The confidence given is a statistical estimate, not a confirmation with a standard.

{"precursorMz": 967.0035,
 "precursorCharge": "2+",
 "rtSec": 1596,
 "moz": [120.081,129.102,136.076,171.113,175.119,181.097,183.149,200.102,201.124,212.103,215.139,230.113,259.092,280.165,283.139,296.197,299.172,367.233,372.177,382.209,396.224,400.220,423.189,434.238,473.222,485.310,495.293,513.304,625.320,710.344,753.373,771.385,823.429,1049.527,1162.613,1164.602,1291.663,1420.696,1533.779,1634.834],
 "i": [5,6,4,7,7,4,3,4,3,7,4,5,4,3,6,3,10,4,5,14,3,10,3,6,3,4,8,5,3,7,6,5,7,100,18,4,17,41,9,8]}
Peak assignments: 1049.527: y9+, 1420.696: y12+, 1162.613: y10+, 1291.663: y11+, 382.209: b4-H2O+, 400.220: b4+, 299.172: b3+, 1533.779: y13+, 495.293: b5-H2O+, 1634.834: y14+, 171.113: b2+, 212.103: int(QT-H2O), 823.429: y7+, 710.344: y6+, 175.119: y1+, 753.373: b7-H2O+, 434.238: y4+, 230.113: int(QT), 771.385: b7+, 372.177: int(IEE), 513.304: b5+, 120.081: immonium F, 215.139: int(TI), 259.092: int(EE), 200.102: int(AQ), 485.310: a5+, 473.222: int(TIEE), 625.320: b6-NH3+
Assignment: VAQTIEEIPELFESATR
Match confidence: 0.99
Lower-ranked matches: none in contention
Modifications: none
Formula: C85H137N21O30
Calculated mass: 1931.9840 Da
Precursor mass error: +4.4 ppm
Share of listed intensity explained: 87%
Bond coverage: 11 of 16
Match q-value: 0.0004
Neutral mass: 1931.992 Da
Order not fixed by the main ion series: V1-A2, P9-E10, F12-E13, S14-T16

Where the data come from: The proteins were cleaved with trypsin. The instrument in this experiment was Q Exactive HF; ions were fragmented by HCD.